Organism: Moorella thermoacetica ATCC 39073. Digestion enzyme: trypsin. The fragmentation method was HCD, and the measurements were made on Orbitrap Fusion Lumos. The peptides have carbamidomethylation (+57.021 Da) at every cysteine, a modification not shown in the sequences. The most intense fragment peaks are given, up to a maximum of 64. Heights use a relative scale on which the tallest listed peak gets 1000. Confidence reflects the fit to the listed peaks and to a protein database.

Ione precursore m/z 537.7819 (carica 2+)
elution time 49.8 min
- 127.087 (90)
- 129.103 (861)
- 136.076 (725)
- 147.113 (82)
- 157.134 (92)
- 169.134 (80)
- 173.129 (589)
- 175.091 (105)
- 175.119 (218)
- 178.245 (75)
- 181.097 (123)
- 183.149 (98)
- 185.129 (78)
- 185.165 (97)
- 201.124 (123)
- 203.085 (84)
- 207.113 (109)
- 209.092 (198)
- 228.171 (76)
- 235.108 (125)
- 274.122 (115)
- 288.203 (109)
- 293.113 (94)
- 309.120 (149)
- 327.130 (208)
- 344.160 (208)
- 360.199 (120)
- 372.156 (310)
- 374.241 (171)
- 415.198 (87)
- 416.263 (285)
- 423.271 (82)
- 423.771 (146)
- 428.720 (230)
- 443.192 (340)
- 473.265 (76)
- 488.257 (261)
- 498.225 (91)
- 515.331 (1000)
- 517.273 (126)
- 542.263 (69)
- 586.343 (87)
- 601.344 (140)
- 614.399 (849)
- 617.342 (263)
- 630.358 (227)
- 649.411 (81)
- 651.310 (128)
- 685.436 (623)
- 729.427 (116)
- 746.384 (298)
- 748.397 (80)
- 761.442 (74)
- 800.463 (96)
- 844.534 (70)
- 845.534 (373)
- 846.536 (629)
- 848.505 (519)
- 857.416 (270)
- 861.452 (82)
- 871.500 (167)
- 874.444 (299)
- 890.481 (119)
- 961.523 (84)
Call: SLQEGWGGIK
How sure: very high
Also possible: none
Monoisotopic mass: 1073.5506 Da
Precursor mass error: -1.2 ppm
Intensity explained: 23%
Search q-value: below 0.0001
Ion assignments: y1-H2O 129.10 | y1 147.11 | a2 173.13 | b2 201.12 | y4 374.24 | y8-H2O²⁺ 428.72 | b5-NH3 498.23 | y6 617.34 | y7 746.38 | y8-NH3 857.42 | y8 874.44
Apparently also in the isolation window: AMAAVLAAAER, 2+, precursor 537.29. Ions: y1 175.12 | b2 203.09 | b3 274.12 | y5 517.27 | y6 630.36 | y7 729.43 | y8 800.46 | y9 871.50